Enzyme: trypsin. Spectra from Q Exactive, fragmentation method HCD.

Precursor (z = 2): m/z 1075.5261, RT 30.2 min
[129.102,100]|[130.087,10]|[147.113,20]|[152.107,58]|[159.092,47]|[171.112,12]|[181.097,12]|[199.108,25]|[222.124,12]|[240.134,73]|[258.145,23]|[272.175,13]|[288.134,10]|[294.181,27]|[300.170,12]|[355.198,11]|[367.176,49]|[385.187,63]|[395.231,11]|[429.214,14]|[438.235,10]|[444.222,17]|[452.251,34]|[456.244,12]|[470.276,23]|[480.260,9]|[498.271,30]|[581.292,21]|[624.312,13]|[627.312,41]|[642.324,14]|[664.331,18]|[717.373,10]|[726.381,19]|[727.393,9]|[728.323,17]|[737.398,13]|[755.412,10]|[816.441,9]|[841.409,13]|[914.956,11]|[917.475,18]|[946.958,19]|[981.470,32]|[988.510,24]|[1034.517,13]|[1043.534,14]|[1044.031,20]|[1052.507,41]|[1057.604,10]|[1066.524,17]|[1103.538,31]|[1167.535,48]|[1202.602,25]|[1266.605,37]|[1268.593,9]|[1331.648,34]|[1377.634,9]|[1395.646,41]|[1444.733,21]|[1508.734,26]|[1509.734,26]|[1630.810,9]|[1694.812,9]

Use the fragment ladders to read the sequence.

The precursor at m/z 1075.5261 with charge 2+ has a neutral mass of 2149.038 Da.

y-ion series, C-terminus onward, starting at 19.018 (water plus a proton):
y1 147.113: +128.095 = K
y2 294.181: +147.068 = F
y3 395.231: +101.050 = T
y4 452.251: +57.020 = G
y5 581.292: +129.041 = E
y6 728.323: +147.031 = M(+15.99)
y8 981.470: +253.147 = maybe P + R; order not shown
y9 1052.507: +71.037 = A
y10 1167.535: +115.028 = D
y11 1266.605: +99.070 = V
y12 1395.646: +129.041 = E
y13 1508.734: +113.088 = L/I
y14 1694.812: +186.078 = W
From the last y ion up to MH+: 455.23 = a stretch that the mass alone does not identify

The b ladder begins at 1.007 (a proton) and is read from the N-terminus:
b2 258.145: +257.138 = maybe E + K, or R + T; order not shown
b3 355.198: +97.053 = P
b4 456.244: +101.046 = T
b5 642.324: +186.080 = W
b6 755.412: +113.088 = L/I

These singly charged ions give only part of the sequence: <257.138>PTWLEVDA<253.147>M[Oxidation]EGTFK. Any L could be I.

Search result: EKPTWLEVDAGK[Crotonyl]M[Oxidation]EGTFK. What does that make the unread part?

Gap 257.138 -> EK (257.138)
Gap 253.147 -> GK[Crotonyl] (253.143)
Peptide mass: 2149.040 Da (calculated).

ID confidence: confident
Explained peaks: 129.10 y1-H2O; 130.09 y1-NH3; 147.11 y1; 159.09 W immonium; 171.11 int. PT-CO; 181.10 int. PT-H2O; 199.11 int. PT; 240.13 b2-H2O; 258.15 b2; 272.18 int. WL-CO; 288.13 int. TW; 294.18 y2; 300.17 int. WL; 355.20 b3; 367.18 int. PTW-H2O; 385.19 int. PTW; 395.23 y3; 429.21 int. WLE; 438.24 b4-H2O; 452.25 y4; 456.24 b4; 498.27 int. PTWL; 581.29 y5; 624.31 b5-H2O; 627.31 int. PTWLE; 642.32 b5; 664.33 y6-CH4SO; 726.38 int. PTWLEV; 728.32 y6; 737.40 b6-H2O; 755.41 b6; 914.96 y16-CH4SO++; 917.48 y8-CH4SO; 946.96 y16++; 981.47 y8; 988.51 y9-CH4SO; 1043.53 p-CH4SO++; 1044.03 p-CH4SO++ M+1; 1052.51 y9; 1066.52 p-H2O++; 1103.54 y10-CH4SO; 1167.54 y10; 1202.60 y11-CH4SO; 1266.61 y11; 1331.65 y12-CH4SO; 1377.63 y12-H2O; 1395.65 y12; 1444.73 y13-CH4SO; 1508.73 y13; 1509.73 y13 M+1; 1630.81 y14-CH4SO; 1694.81 y14